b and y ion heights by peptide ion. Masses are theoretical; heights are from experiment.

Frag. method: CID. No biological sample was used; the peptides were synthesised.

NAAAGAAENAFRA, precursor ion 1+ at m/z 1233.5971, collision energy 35
578.30=999 (y5)
1144.55=759 (b12)
1048.52=320 (y11)
841.38=220 (b10)
906.44=220 (y9)
1119.55=210 (y12)
977.48=150 (y10)
778.38=130 (y7)
656.30=110 (b8)
464.26=90 (y4)
849.42=90 (y8)
988.45=80 (b11)
707.35=70 (y6)
393.22=40 (y3)
456.22=40 (b6)
770.34=40 (b9)
527.26=20 (b7)

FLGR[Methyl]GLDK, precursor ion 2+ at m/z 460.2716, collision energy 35
773.43=999 (b7)
659.38=809 (y6)
658.40=310 (b6)
386.74=290 (y7(2+))
330.20=180 (y6(2+))
432.25=160 (y4)
147.11=150 (y1)
262.14=140 (y2)
261.16=120 (b2)
772.47=70 (y7)
375.22=40 (y3)
488.30=30 (b4)
244.65=20 (b4(2+))
545.32=20 (b5)
602.36=20 (y5)
318.18=10 (b3)

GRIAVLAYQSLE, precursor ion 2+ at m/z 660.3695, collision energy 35
586.84=999 (b11(2+))
681.44=999 (b7)
530.30=938 (b10(2+))
972.56=804 (b9)
639.30=731 (y5)
844.50=695 (b8)
497.32=646 (b5)
610.40=646 (b6)
823.42=536 (y7)
1059.59=463 (b10)
476.24=402 (y4)
710.34=341 (y6)
631.86=329 (y11(2+))
348.18=183 (y3)
922.49=183 (y8)
1172.68=183 (b11)
398.25=146 (b4)
486.78=122 (b9(2+))
261.14=110 (y2)
327.21=37 (b3)
341.22=24 (b7(2+))
422.76=24 (b8(2+))
993.53=24 (y9)
1106.61=24 (y10)
214.13=12 (b2)

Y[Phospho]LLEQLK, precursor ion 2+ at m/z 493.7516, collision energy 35
630.38=999 (y5)
517.30=519 (y4)
357.12=390 (b2)
840.39=260 (b6)
470.21=240 (b3)
388.26=140 (y3)
599.25=100 (b4)
727.31=90 (b5)
260.20=80 (y2)
147.11=40 (y1)
743.47=20 (y6)

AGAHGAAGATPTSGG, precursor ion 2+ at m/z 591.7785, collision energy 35
765.36=999 (b10)
418.19=909 (y5)
664.32=350 (b9)
519.24=340 (y6)
525.75=300 (b13(2+))
554.26=180 (b14(2+))
536.26=170 (b7)
963.46=120 (b12)
647.30=80 (y8)
482.24=70 (b12(2+))
465.22=60 (b6)
718.34=50 (y9)
220.09=40 (y3)
492.23=30 (y12(2+))
527.75=30 (y13(2+))
394.18=20 (b5)
431.71=20 (b11(2+))
846.40=20 (y11)
321.14=10 (y4)
556.26=10 (y14(2+))

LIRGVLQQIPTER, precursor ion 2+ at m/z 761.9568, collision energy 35
1021.65=999 (b9)
1140.64=799 (y10)
502.26=719 (y4)
1348.79=559 (b12)
984.55=450 (y8)
908.57=400 (b8)
871.46=270 (y7)
743.40=250 (y6)
615.35=210 (y5)
383.28=190 (b3)
648.87=130 (y11(2+))
780.51=130 (b7)
652.45=120 (b6)
1083.62=100 (y9)
511.33=80 (b9(2+))
539.37=70 (b5)
1219.75=60 (b11)
440.30=50 (b4)
705.41=40 (y12(2+))
304.16=30 (y2)
405.21=30 (y3)
454.79=30 (b8(2+))
227.18=20 (b2)
390.76=10 (b7(2+))

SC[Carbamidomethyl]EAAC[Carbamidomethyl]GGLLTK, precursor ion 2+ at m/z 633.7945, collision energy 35
1019.52=999 (y10)
748.40=749 (y7)
819.44=729 (y8)
890.48=659 (y9)
588.37=589 (y6)
248.16=390 (y2)
519.19=370 (b5)
590.28=260 (y11(2+))
448.15=240 (b4)
361.24=230 (y3)
377.11=200 (b3)
1120.48=180 (b11)
906.34=170 (b9)
531.35=160 (y5)
474.33=130 (y4)
679.22=130 (b6)
736.24=80 (b7)
793.26=80 (b8)
510.26=50 (y10(2+))
374.70=40 (y7(2+))
410.22=30 (y8(2+))
445.74=30 (y9(2+))
294.69=10 (y6(2+))